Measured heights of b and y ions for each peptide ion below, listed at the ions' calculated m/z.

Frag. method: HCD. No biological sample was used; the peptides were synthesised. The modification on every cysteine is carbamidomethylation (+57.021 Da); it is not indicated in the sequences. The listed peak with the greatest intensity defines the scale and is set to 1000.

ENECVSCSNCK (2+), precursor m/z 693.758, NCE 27
(1143.42 200) <y9>
(1014.38 274) <y8>
(854.35 341) <y7>
(755.28 1000) <y6>
(668.25 188) <y5>
(508.22 158) <y4>
(307.14 120) <y2>
(244.09 142) <b2>
(147.11 107) <y1>

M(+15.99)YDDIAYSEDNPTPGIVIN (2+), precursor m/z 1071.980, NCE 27
(1897.82 15) <b17>
(1798.75 27) <b16>
(1685.66 22) <b15>
(1531.59 125) <b13>
(1489.72 13) <y14>
(1418.68 23) <y13>
(1333.49 120) <b11>
(1255.62 59) <y12>
(1219.45 64) <b10>
(1104.42 31) <b9>
(1039.54 18) <y10>
(975.38 60) <b8>
(924.51 43) <y9>
(888.34 223) <b7>
(810.47 194) <y8>
(725.28 241) <b6>
(713.42 32) <y7>
(654.24 219) <b5>
(612.37 1000) <y6>
(541.16 251) <b4>
(458.30 10) <y4>
(426.13 66) <b3>
(345.21 131) <y3>
(311.11 69) <b2>
(246.14 361) <y2>
(133.06 159) <y1>

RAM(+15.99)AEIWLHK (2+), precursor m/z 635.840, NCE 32
(1124.57 151) <b9>
(987.51 1000) <b8>
(896.50 124) <y7>
(874.42 465) <b7>
(688.34 302) <b6>
(575.26 135) <b5>
(562.79 210) <b9^2>
(397.26 185) <y3>
(284.17 709) <y2>
(147.11 584) <y1>

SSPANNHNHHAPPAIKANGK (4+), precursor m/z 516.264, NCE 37
(966.57 85) <y10>
(895.54 836) <y9>
(798.48 513) <y8>
(701.43 126) <y7>
(630.39 139) <y6>
(552.32 113) <y11^2>
(517.31 346) <y5>
(448.27 1000) <y9^2>
(399.75 279) <y8^2>
(389.21 457) <y4>
(318.18 124) <y3>
(315.70 127) <y6^2>
(204.13 116) <y2>
(175.07 419) <b2>
(147.11 259) <y1>

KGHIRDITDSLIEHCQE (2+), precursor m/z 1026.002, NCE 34
(1478.80 404) <b13>
(1349.75 406) <b12>
(1236.67 429) <b11>
(1036.55 736) <b9>
(952.48 296) <b16^2>
(888.45 318) <b15^2>
(808.43 820) <b14^2>
(739.90 285) <b13^2>
(707.39 247) <b6>
(702.25 270) <y5>
(618.84 585) <b11^2>
(573.21 1000) <y4>
(436.15 603) <y3>
(148.06 219) <y1>

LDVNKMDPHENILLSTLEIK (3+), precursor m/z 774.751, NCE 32
(1506.85 17) <y13>
(1272.74 169) <y11>
(1143.70 136) <y10>
(1029.66 52) <y9>
(998.03 44) <y17^2>
(941.01 44) <y16^2>
(916.57 265) <y8>
(913.44 41) <b8>
(876.96 42) <y15^2>
(816.92 53) <b14^2>
(816.39 910) <b7>
(803.49 183) <y7>
(760.38 83) <b13^2>
(753.93 1000) <y13^2>
(705.40 239) <y12^2>
(703.84 97) <b12^2>
(701.37 81) <b6>
(690.40 178) <y6>
(647.30 131) <b11^2>
(603.37 41) <y5>
(590.28 75) <b10^2>
(570.32 36) <b5>
(525.76 46) <b9^2>
(502.32 56) <y4>
(442.23 64) <b4>
(389.24 56) <y3>
(328.19 67) <b3>
(260.20 268) <y2>
(229.12 145) <b2>
(147.11 174) <y1>

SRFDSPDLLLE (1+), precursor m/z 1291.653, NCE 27
(1144.60 280) <b10>
(1031.52 43) <b9>
(918.43 53) <b8>
(805.35 1000) <b7>
(699.39 61) <y6>
(593.27 132) <b5>
(506.24 780) <b4>
(391.21 23) <b3>
(244.14 24) <b2>

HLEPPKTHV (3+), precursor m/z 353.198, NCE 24
(803.44 28) <b7>
(702.39 14) <b6>
(678.39 131) <y6>
(581.34 295) <y5>
(574.30 18) <b5>
(484.29 159) <y4>
(477.25 166) <b4>
(470.75 709) <b8^2>
(460.76 77) <y8^2>
(404.22 13) <y7^2>
(402.22 26) <b7^2>
(380.19 591) <b3>
(356.19 153) <y3>
(351.70 15) <b6^2>
(339.70 1000) <y6^2>
(291.17 80) <y5^2>
(255.15 90) <y2>
(251.15 432) <b2>
(118.09 237) <y1>

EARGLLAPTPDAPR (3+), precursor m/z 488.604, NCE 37
(909.52 25) <b9>
(753.39 260) <y7>
(711.41 789) <b7>
(656.34 132) <y6>
(645.35 23) <b13^2>
(640.38 486) <b6>
(555.29 1000) <y5>
(527.29 326) <b5>
(458.24 356) <y4>
(414.21 19) <b4>
(357.19 78) <b3>
(343.21 683) <y3>
(278.15 248) <y5^2>
(272.17 143) <y2>
(201.09 23) <b2>
(175.12 463) <y1>

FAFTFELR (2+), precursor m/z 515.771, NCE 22
(883.47 162) <y7>
(856.42 3) <b7>
(812.43 1000) <y6>
(743.34 8) <b6>
(665.36 520) <y5>
(614.30 12) <b5>
(564.31 370) <y4>
(467.23 91) <b4>
(442.24 11) <y7^2>
(417.25 98) <y3>
(406.72 388) <y6^2>
(366.18 156) <b3>
(333.18 6) <y5^2>
(288.20 71) <y2>
(282.66 5) <y4^2>
(219.11 907) <b2>
(175.12 30) <y1>

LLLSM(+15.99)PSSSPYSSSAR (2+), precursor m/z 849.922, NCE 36
(1472.67 8) <y14>
(1359.58 34) <y13>
(1272.55 23) <y12>
(1125.52 1000) <y11>
(1028.46 99) <y10>
(941.43 119) <y9>
(854.40 95) <y8>
(767.37 201) <y7>
(670.32 19) <y6>
(636.78 9) <y12^2>
(574.33 7) <b5>
(563.26 47) <y11^2>
(507.25 33) <y5>
(427.29 30) <b4>
(420.22 25) <y4>
(340.26 39) <b3>
(333.19 18) <y3>
(246.16 14) <y2>
(227.18 302) <b2>
(175.12 40) <y1>